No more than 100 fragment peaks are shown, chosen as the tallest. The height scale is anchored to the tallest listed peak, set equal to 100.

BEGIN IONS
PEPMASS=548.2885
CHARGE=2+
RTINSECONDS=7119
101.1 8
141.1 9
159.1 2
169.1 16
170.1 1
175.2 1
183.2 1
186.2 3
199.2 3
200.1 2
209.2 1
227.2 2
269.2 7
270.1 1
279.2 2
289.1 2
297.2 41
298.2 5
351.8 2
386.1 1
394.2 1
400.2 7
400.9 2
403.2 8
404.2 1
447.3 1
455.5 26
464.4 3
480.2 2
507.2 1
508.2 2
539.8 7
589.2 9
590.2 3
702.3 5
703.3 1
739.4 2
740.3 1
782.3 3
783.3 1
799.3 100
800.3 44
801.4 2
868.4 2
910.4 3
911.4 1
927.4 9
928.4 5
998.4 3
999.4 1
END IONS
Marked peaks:
| m/z | ion |
|---|---|
| 289.1 | y2 |
| 403.2 | y3 |
| 589.2 | y4 |
| 702.3 | y5 |
| 351.8 | y5(2+) |
| 799.3 | y6 |
| 400.2 | y6(2+) |
| 927.4 | y7 |
| 464.4 | y7(2+) |
| 998.4 | y8 |
| 169.1 | b2 |
| 297.2 | b3 |
| 394.2 | b4 |
| 507.2 | b5 |
| 782.3 | y6-NH3 |
| 910.4 | y7-NH3 |
| 279.2 | b3-H2O |
| 141.1 | a2 |
| 269.2 | a3 |
| 159.1 | W immonium |
| 404.2 | y3+i |
| 590.2 | y4+i |
| 703.3 | y5+i |
| 783.3 | y6-NH3+i |
| 800.3 | y6+i |
| 911.4 | y7-NH3+i |
| 928.4 | y7+i |
| 999.4 | y8+i |
Suggested sequence: PAQPLWNNR
Confidence: high
Lower-ranked matches: nothing close
Elemental formula: C49H74N16O13 | Monoisotopic mass: 1094.5621 Da | Bond coverage: 7 of 8 | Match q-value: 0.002 | Residues whose order the peaks leave open: N8-R9

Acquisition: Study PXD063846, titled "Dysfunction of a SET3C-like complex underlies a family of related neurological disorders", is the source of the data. The biological source of the sample is Mus musculus. Sample conditions: material: cells; treatment: bait: wild-type EGFP-ANKRD11. enzyme=trypsin. MS/MS fragmentation: HCD. Fragment tolerance: 0.5 m/z.